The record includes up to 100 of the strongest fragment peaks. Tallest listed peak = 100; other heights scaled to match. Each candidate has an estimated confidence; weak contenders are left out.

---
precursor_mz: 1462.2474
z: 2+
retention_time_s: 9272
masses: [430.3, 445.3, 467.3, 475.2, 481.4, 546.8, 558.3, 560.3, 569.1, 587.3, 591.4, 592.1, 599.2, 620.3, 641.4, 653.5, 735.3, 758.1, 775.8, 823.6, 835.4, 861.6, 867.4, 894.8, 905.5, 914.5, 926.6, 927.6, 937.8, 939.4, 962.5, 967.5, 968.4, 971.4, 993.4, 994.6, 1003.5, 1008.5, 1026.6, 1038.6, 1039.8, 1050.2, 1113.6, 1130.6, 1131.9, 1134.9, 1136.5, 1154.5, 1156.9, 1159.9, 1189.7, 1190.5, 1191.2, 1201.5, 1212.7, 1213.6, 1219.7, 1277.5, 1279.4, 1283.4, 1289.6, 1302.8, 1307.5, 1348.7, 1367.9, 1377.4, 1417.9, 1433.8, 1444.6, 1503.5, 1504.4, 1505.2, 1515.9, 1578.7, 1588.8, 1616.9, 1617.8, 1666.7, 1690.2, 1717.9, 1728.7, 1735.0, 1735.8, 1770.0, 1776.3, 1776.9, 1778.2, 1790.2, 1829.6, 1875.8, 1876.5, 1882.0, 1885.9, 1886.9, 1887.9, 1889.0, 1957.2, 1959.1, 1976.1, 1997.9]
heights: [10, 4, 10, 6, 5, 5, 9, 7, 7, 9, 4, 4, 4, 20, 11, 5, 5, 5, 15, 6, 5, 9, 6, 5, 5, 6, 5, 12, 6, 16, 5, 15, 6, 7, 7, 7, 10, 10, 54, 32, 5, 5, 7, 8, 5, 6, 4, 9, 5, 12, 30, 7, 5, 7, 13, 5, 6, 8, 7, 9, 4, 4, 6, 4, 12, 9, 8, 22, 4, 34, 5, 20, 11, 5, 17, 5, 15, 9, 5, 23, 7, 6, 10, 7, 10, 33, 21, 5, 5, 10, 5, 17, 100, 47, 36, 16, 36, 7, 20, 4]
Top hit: TQQEAYVFAPATLSNIYYGFLAVNSR, probability 0.90
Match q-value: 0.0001
From protein: Putative acyl-CoA thioester hydrolase YbhC (ybhC, P46130)
Residues: 307-332
Organism: Escherichia coli
Neutral mass: 2922.480 Da
Residues whose order the peaks leave open: T1-A5, Y6-F8, P10-A11, S14-N15, Y18-A22, V23-R26
Fragment annotation: 475.2 y4+ | 1026.6 y9+ | 1189.7 y10+ | 1302.8 y11+ | 1503.5 y13+ | 1616.9 y14+ | 1717.9 y15+ | 1885.9 y17+ | 1957.2 y18+ | 558.3 b5+ | 967.5 b8+ | 1038.6 b9+ | 1307.5 b12+ | 1735.0 b16+ | 641.4 y6-H2O+ | 1008.5 y9-H2O+ | 1289.6 b12-H2O+ | 939.4 a8+ | 968.4 b8+ isotope | 1504.4 y13+ isotope | 1886.9 y17+ isotope

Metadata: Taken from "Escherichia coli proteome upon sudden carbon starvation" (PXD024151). Sample origin: Escherichia coli. Recorded for this sample: material: cells. Proteins were digested with trypsin. Spectra were recorded on LTQ Orbitrap Elite using CID fragmentation. Fragments were measured at unit resolution, so match them within 0.5 m/z.